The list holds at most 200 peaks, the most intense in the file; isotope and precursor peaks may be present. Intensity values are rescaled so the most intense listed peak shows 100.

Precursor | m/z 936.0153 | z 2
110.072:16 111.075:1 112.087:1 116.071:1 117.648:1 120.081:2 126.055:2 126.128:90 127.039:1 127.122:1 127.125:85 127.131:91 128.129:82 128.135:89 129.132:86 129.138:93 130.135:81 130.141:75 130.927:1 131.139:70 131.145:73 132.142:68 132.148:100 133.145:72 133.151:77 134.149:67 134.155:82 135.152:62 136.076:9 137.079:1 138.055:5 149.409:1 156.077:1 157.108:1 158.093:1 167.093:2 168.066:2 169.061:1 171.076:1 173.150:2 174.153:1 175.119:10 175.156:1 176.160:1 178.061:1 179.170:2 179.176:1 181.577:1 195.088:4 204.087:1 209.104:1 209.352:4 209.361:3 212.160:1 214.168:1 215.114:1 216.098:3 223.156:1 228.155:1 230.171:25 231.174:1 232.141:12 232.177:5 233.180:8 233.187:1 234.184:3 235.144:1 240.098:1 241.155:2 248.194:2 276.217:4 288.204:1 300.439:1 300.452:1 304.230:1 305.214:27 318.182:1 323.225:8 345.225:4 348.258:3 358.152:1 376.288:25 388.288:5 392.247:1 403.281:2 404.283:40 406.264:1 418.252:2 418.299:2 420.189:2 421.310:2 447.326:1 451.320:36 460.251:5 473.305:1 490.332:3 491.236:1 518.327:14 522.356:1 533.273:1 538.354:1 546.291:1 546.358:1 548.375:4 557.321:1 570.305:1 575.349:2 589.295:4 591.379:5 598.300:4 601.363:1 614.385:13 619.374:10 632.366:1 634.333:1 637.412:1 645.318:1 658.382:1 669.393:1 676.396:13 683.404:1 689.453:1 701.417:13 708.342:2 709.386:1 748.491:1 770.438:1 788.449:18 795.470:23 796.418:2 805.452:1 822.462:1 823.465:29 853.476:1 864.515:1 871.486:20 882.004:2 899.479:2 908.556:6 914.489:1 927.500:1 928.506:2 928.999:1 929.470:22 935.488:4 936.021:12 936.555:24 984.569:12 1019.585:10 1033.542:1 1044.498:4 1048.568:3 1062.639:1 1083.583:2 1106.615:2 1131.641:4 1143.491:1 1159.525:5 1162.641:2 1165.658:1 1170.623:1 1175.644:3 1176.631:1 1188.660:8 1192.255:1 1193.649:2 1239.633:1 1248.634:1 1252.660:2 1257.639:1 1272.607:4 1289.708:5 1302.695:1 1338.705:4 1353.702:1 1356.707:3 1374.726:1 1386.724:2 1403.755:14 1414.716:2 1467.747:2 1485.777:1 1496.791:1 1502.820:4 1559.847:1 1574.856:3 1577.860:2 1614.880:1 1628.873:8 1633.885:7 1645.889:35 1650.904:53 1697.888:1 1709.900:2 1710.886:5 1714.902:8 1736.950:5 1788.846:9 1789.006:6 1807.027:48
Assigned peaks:
  451.32 y1 +K[TMTpro]
  614.39 y2 +Y
  701.42 y3 +S
  788.45 y4 +S
  1048.57 y6 +LM[Oxidation]
  1252.66 y8 +GF
  1353.70 y9 +T
  1467.75 y10 +N
  404.28 b1 +[TMTpro]-V
  518.33 b2 +N
  619.37 b3 +T
  676.40 b4 +G
  823.47 b5 +F
  1083.58 b7 +LM[Oxidation]
  1170.62 b8 +S
  1257.64 b9 +S
  683.40 y3-H2O
  770.44 y4-H2O
  871.49 y5-CH4SO
  984.57 y6-CH4SO
  1131.64 y7-CH4SO
  1188.66 y8-CH4SO
  1289.71 y9-CH4SO
  1403.76 y10-CH4SO
  601.36 b3-H2O
  658.38 b4-H2O
  805.45 b5-H2O
  1019.59 b7-CH4SO
  1106.62 b8-CH4SO
  1193.65 b9-CH4SO
  1239.63 b9-H2O
  1356.71 b10-CH4SO
  376.29 a1
  490.33 a2
  591.38 a3
  795.47 a5
  927.50 p-NH3++
  936.02 p++
  318.18 GFL internal
  420.19 NTGF internal
  120.08 imm(F)
  136.08 imm(Y)
  305.21 intact tag
  126.13 reporter
  127.12 reporter
  127.13 reporter
  127.13 reporter
  128.13 reporter
  128.14 reporter
  129.13 reporter
  129.14 reporter
  130.14 reporter
  130.14 reporter
  131.14 reporter
  131.15 reporter
  132.14 reporter
  132.15 reporter
  133.15 reporter
  133.15 reporter
  134.15 reporter
  134.16 reporter
  135.15 reporter
  137.08 imm(Y) isotope
Leading candidate: [TMTpro]-VNTGFLM[Oxidation]SSYK[TMTpro]
Certainty: near certain
PTMs: a TMTpro tag on the N-terminus, oxidation on M7 and a TMTpro tag on K11 | Elemental formula: C72[13C]14H137N15[15N]4O24S | Error: +0.3 ppm | Share of listed intensity explained: 78% | Backbone bonds with an ion: 9 of 10 | Species: Homo sapiens | Observed mass: 1870.016 Da | Order taken from the database: L6-M7

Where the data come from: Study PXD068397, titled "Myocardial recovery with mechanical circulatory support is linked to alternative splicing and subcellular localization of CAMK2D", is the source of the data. The sample was sourced from Homo sapiens. Digestion of the proteins employed trypsin. Data acquired on Q Exactive HF-X. Fragments with a clear isotope pattern were recalculated as singly charged ions.